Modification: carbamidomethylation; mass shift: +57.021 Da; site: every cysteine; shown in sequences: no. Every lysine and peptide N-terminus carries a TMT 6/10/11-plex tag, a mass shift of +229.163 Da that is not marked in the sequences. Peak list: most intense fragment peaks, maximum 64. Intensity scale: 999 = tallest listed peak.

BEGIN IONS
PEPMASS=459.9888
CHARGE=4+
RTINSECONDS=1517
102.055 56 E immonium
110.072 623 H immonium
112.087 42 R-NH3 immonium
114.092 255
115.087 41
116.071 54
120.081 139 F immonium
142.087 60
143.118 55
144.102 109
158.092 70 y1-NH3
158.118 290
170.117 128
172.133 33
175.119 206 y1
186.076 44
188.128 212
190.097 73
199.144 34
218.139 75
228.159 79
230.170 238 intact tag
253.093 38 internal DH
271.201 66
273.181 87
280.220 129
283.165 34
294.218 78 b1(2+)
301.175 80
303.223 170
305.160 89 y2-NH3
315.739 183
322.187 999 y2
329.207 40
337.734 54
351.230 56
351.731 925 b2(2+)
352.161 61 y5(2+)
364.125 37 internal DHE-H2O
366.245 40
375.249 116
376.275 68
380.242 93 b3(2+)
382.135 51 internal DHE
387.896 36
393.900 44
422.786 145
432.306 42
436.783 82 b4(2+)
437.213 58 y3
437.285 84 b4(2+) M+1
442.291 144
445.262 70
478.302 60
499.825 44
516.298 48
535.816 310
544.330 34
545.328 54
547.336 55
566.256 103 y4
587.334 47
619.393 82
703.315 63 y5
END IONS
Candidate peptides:
  KN(deam)GLM(ox)DHEDFR | 0.99
Chemical formula: C73[13C]8H127N19[15N]2O25S; Calculated monoisotopic mass: 1835.9242 Da; Mass error: +1.0 ppm; Bonds covered: 9 of 10; Source protein: Alpha-actinin-2 (Actn2, Q9JI91); Neutral mass: 1835.926 Da; Order taken from the database: M5-D6

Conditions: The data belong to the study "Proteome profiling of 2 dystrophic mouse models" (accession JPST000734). The sample was sourced from Mus musculus. Recorded for this sample: strain: C57BL/6 background; material: tibialis anterior muscle; health: mixed: healthy and Duchenne muscular dystrophy models; multiplexed genotypes: wild type, mdx, mdx52 (3 mice each); fraction: IEF fraction 55. The digest was prepared with trypsin. The fragmentation method was HCD, and the measurements were made on Q Exactive.